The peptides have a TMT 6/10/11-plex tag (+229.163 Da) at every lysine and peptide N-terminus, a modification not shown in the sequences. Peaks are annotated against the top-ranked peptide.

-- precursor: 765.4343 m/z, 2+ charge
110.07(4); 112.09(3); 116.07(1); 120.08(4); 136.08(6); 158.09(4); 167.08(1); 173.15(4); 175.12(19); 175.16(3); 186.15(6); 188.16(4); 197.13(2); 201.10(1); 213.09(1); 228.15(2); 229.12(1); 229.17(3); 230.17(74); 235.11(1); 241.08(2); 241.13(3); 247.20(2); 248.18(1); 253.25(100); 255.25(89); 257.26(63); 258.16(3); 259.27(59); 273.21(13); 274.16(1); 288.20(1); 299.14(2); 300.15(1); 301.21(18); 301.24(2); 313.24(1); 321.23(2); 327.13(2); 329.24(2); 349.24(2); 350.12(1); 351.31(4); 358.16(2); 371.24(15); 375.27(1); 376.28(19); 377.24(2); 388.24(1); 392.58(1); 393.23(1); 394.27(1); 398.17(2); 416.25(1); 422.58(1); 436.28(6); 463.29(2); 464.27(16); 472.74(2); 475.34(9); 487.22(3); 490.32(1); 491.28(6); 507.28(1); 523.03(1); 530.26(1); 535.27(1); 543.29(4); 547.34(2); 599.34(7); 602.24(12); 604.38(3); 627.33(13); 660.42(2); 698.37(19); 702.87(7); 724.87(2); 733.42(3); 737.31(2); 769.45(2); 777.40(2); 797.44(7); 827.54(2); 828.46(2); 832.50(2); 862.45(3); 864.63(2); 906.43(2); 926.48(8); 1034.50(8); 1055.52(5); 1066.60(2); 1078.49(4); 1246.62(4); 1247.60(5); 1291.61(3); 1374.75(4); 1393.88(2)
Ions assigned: {"376.28": "y1", "475.34": "y2", "604.38": "y3", "733.42": "y4", "832.50": "y5", "1066.60": "y7", "301.21": "b1", "464.27": "b2", "627.33": "b3", "698.37": "b4", "797.44": "b5", "926.48": "b6", "1055.52": "b7", "273.21": "a1", "436.28": "a2", "599.34": "a3", "769.45": "a5", "300.15": "int AVE", "358.16": "int VEE", "398.17": "int YYA", "136.08": "Imm-Y", "230.17": "whole tag"}
Putative peptide: AYYAVEEVK (firm, 99%)
Mods: only the fixed ones
Chemical formula: C66[13C]8H114N12[15N]2O20
Precursor mass error: -0.2 ppm
Explained intensity: 31%
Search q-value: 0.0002
Residues the ladder does not order: none

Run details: The sample was sourced from Lathyrus oleraceus subsp. oleraceus. Proteins were subjected to digestion with trypsin. Instrument for these spectra: Q Exactive.